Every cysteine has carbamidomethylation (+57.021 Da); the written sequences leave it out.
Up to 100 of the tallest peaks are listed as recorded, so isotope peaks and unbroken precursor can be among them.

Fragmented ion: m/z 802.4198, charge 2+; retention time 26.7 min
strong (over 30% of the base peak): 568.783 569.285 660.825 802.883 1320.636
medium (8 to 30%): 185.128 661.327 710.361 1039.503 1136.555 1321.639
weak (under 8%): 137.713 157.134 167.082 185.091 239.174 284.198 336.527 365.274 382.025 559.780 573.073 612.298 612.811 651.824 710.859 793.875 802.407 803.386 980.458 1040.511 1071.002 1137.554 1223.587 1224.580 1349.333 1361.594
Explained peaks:
ion	m/z
a2	157.134
internal-PS-H2O	167.082
internal-PS	185.091
b2	185.128
b3	284.198
y11-H2O 2+	559.780
y11 2+	568.783
y11 2+ isotope	569.285
y12 2+	612.298
y13-H2O 2+	651.824
y13 2+	660.825
y13 2+ isotope	661.327
y14 2+	710.361
y14 2+ isotope	710.859
y10	1039.503
y10 isotope	1040.511
y11	1136.555
y11 isotope	1137.554
y12	1223.587
y12 isotope	1224.580
y13	1320.636
y13 isotope	1321.639
Likeliest peptide: LAVPSPPGTTQSSAYK [90%]
Modifications: none; Theoretical neutral mass: 1602.8253 Da; Error: -0.2 ppm; Share of listed intensity explained: 81%; Bonds covered: 5 of 15; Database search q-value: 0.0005; Protein: Uncharacterized protein (FEAC_08730, A0A0D8FWT2); Protein positions: 199-214; Taxon: Ferrimicrobium acidiphilum; Measured neutral mass: 1602.825 Da; Specificity: one end was not made by the enzyme

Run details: The sample was sourced from Ferrimicrobium acidiphilum DSM 19497. Sample conditions: strain: DSM 19497; material: cells. The proteins had been digested by trypsin. Instrument used: Orbitrap Fusion. Fragmentation used: HCD.